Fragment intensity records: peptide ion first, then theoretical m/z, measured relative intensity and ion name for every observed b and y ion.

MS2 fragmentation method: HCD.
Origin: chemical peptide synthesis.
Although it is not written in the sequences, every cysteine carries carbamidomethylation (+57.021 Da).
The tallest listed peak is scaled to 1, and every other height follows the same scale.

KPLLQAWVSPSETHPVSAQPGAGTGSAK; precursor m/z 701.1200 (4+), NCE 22
1029.044=0.37 b19^2+, 1023.599=0.07 b9, 982.987=0.05 y21^2+, 965.015=0.13 b18^2+, 936.567=0.12 b8, 933.453=0.23 y20^2+, 929.497=0.02 b17^2+, 889.937=0.24 y19^2+, 885.981=0.01 b16^2+, 873.442=0.01 y10,
841.411=0.02 y18^2+, 837.498=0.11 b7, 787.920=0.01 b14^2+, 761.402=0.01 b22^3+, 745.384=0.62 y9, 737.723=0.02 b21^3+, 733.373=0.01 y16^2+, 719.390=0.01 b13^2+, 718.716=0.01 b20^3+, 717.687=0.01 y22^3+,
686.365=0.09 b19^3+, 682.849=0.01 y15^2+, 651.419=0.06 b6, 648.331=0.10 y8, 643.679=0.03 b18^3+, 622.638=0.08 y20^3+, 614.320=0.01 y14^2+, 604.345=0.01 b11^2+, 593.627=0.11 y19^3+, 591.310=0.07 y7,
580.382=0.02 b5, 560.829=0.01 b10^2+, 520.273=0.11 y6, 512.303=0.18 b9^2+, 468.787=0.14 b8^2+, 463.251=0.02 y5, 452.323=0.02 b4, 437.225=0.01 y10^2+, 419.253=0.13 b7^2+, 373.196=1.00 y9^2+,
362.203=0.01 y4, 296.158=0.01 y7^2+, 290.694=0.01 b5^2+, 226.155=0.01 b2, 147.113=0.01 y1

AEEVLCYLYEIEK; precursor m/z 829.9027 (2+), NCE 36
1458.719=0.01 y11, 1329.676=0.03 y10, 1230.608=0.14 y9, 1117.523=0.19 y8, 957.493=0.16 y7, 794.429=0.16 y6, 702.313=0.01 b6, 681.345=0.29 y5, 542.282=0.02 b5, 518.282=0.20 y4,
429.198=0.13 b4, 389.239=0.19 y3, 330.130=0.73 b3, 276.155=0.16 y2, 201.087=1.00 b2, 147.113=0.10 y1

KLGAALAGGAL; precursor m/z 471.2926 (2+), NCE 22
810.483=1.00 b10, 739.446=0.47 b9, 700.399=0.05 y9, 682.425=0.12 b8, 625.403=0.41 b7, 572.340=0.07 y7, 554.366=0.12 b6, 501.303=0.05 y6, 441.282=0.04 b5, 405.745=0.16 b10^2+,
388.219=0.08 y5, 370.227=0.17 b9^2+, 341.716=0.02 b8^2+, 317.182=0.20 y4, 299.208=0.01 b3, 260.160=0.05 y3, 242.186=0.02 b2, 203.139=0.19 y2, 132.102=0.70 y1

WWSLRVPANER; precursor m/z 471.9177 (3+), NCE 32
925.504=0.01 b7, 685.363=0.07 y6, 620.317=0.01 b10^2+, 614.333=0.76 y10^2+, 586.294=0.25 y5, 555.796=0.02 b9^2+, 521.294=1.00 y9^2+, 489.242=0.04 y4, 477.778=0.08 y8^2+, 421.236=0.02 y7^2+,
418.204=0.03 y3, 373.166=0.01 b2, 365.195=0.01 b5^2+, 304.162=0.01 y2, 293.651=0.04 y5^2+, 175.119=0.15 y1

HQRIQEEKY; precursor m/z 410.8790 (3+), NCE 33
921.454=0.29 b7, 792.411=0.36 b6, 663.369=0.22 b5, 568.261=0.02 y4, 547.285=0.12 y8^2+, 535.310=0.13 b4, 525.278=0.32 b8^2+, 483.256=0.03 y7^2+, 461.230=1.00 b7^2+, 439.219=0.04 y3,
422.226=0.19 b3, 405.206=0.46 y6^2+, 396.709=0.97 b6^2+, 332.188=0.60 b5^2+, 310.176=0.13 y2, 268.159=0.02 b4^2+, 266.125=0.21 b2, 211.617=0.19 b3^2+, 182.081=0.87 y1

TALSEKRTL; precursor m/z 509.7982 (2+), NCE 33
917.541=0.07 y8, 846.504=0.59 y7, 733.420=1.00 y6, 646.388=0.21 y5, 517.346=0.25 y4, 459.274=0.27 y8^2+, 423.756=0.53 y7^2+, 389.251=0.08 y3, 373.208=0.03 b4, 367.214=0.27 y6^2+,
286.176=0.07 b3, 173.092=0.58 b2, 132.102=0.02 y1

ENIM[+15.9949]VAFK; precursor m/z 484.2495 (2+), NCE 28
838.449=0.07 y7, 724.406=0.40 y6, 674.318=0.02 b6, 611.322=0.98 y5, 603.281=0.01 b5, 504.212=0.02 b4, 464.287=0.92 y4, 419.728=0.06 y7^2+, 365.218=1.00 y3, 362.707=0.46 y6^2+,
357.177=0.04 b3, 306.165=0.03 y5^2+, 294.181=0.74 y2, 244.093=0.31 b2, 147.113=0.53 y1

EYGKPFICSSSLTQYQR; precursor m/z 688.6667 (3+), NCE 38
1342.642=0.04 y11, 1229.558=0.16 y10, 1069.527=0.30 y9, 982.495=0.31 y8, 895.463=0.38 y7, 886.443=0.03 y15^2+, 835.435=0.03 b7, 808.431=0.33 y6, 722.351=0.03 b6, 695.347=1.00 y5,
594.299=0.37 y4, 466.241=0.39 y3, 303.178=0.16 y2, 293.113=0.03 b2, 175.119=0.62 y1

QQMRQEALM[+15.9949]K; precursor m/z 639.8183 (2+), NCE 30
1132.524=0.38 b9, 1022.512=0.07 y8, 985.488=1.00 b8, 872.404=0.49 b7, 801.367=0.40 b6, 607.312=0.27 y5, 566.766=0.15 b9^2+, 544.266=0.04 b4, 493.248=0.17 b8^2+, 478.269=0.17 y4,
436.706=0.33 b7^2+, 407.232=0.19 y3, 294.148=0.66 y2, 257.124=0.08 b2, 147.113=0.42 y1

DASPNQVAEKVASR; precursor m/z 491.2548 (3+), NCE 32
1101.601=0.06 y10, 987.558=0.12 y9, 859.500=0.21 y8, 760.431=0.40 y7, 689.394=0.12 y6, 643.347=0.46 y12^2+, 599.831=1.00 y11^2+, 560.352=0.12 y5, 551.304=0.40 y10^2+, 494.283=0.11 y9^2+,
432.257=0.21 y4, 430.253=0.06 y8^2+, 380.719=0.07 y7^2+, 345.201=0.01 y6^2+, 333.188=0.19 y3, 280.679=0.04 y5^2+, 274.103=0.11 b3, 262.151=0.03 y2, 187.071=0.44 b2, 175.119=0.03 y1

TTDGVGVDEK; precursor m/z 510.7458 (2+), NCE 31
919.437=0.13 y9, 818.389=1.00 y8, 745.336=0.01 b8, 703.362=0.44 y7, 646.341=0.10 y6, 547.272=0.52 y5, 531.241=0.01 b6, 490.251=0.04 y4, 474.219=0.02 b5, 460.222=0.03 y9^2+,
391.182=0.17 y3, 375.151=0.06 b4, 323.674=0.01 y6^2+, 318.130=0.04 b3, 276.155=0.19 y2, 203.103=0.37 b2, 147.113=0.05 y1

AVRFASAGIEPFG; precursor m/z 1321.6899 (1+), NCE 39
474.282=0.23 b4, 327.214=1.00 b3, 320.160=0.83 y3, 223.108=0.89 y2, 171.113=0.96 b2

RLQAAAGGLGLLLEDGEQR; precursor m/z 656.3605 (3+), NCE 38
1129.585=0.14 y10, 1121.679=0.07 b12, 1008.595=0.34 b11, 959.479=0.34 y8, 895.511=1.00 b10, 846.395=0.72 y7, 838.489=0.10 b9, 733.311=0.56 y6, 725.405=0.58 b8, 611.362=0.05 b6,
604.269=0.33 y5, 540.325=0.07 b5, 504.801=0.05 b11^2+, 489.242=0.58 y4, 448.259=0.11 b10^2+, 363.206=0.12 b8^2+, 334.696=0.09 b7^2+, 306.185=0.05 b6^2+, 303.178=0.24 y2, 245.124=0.06 y4^2+,
235.148=0.04 b4^2+, 175.119=0.39 y1

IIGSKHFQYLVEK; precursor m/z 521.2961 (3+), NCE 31
1191.652=0.01 y9, 1074.573=0.01 b9, 1063.557=0.12 y8, 926.498=0.11 y7, 779.430=0.05 y6, 724.898=0.41 y12^2+, 668.356=1.00 y11^2+, 651.371=0.06 y5, 639.846=0.04 y10^2+, 596.330=0.05 y9^2+,
594.332=0.01 b10^2+, 537.790=0.04 b9^2+, 532.282=0.13 y8^2+, 488.308=0.03 y4, 463.753=0.01 y7^2+, 456.259=0.01 b8^2+, 375.224=0.05 y3, 284.197=0.01 b3, 276.155=0.09 y2, 227.175=0.09 b2,
147.113=0.08 y1